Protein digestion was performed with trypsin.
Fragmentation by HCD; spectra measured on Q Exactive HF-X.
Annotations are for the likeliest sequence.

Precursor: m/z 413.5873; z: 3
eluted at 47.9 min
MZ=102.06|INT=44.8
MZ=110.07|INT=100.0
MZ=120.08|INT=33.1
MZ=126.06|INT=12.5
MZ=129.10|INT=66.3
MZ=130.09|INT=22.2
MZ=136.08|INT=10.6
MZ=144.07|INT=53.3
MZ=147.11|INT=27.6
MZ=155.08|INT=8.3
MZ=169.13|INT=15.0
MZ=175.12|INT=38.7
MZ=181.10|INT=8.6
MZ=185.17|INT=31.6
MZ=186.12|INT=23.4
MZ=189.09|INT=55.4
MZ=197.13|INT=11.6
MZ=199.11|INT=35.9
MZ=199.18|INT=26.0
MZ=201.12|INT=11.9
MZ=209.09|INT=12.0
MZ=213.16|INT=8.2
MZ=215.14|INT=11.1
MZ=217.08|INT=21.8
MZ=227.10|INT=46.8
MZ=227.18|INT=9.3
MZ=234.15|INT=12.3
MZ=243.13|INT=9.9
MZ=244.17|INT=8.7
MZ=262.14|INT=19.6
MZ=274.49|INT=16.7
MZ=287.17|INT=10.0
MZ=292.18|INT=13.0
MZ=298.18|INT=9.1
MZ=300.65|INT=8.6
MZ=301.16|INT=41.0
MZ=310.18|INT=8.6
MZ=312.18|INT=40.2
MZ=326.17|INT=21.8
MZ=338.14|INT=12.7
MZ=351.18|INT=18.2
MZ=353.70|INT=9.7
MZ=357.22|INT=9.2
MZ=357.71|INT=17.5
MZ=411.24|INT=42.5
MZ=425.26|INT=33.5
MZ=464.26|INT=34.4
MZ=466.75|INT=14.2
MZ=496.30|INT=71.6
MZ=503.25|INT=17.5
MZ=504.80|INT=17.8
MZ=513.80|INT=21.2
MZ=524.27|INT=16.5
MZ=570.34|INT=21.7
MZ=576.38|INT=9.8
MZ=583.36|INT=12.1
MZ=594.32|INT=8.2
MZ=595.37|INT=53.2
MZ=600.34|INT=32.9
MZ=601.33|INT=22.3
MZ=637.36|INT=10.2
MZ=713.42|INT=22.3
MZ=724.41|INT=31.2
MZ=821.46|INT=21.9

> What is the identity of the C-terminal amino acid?
Lysine, symbol K.

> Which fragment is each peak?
{"immonium E": 102.06, "immonium H": 110.07, "y(1)-H2O": 129.10, "y(1)-NH3": 130.09, "y(1)": 147.11, "a(2)": 185.17, "b(2)": 213.16, "y(6) 2+": 357.22, "b(9) 2+": 496.30, "y(9)-H2O 2+": 504.80, "y(9) 2+": 513.80, "y(10) 2+": 570.34, "y(5)": 576.38}

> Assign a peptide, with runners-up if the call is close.
VLEALHSIKTK - 99%
Further peaks fit a co-eluting peptide: DTGKTPVEPEVAIHR/4 at m/z 412.97, with y(1) 175.12, b(2) 217.08, y(2) 312.18, y(3) 425.26, b(5) 503.25, y(5) 595.37, y(6) 724.41, y(7) 821.46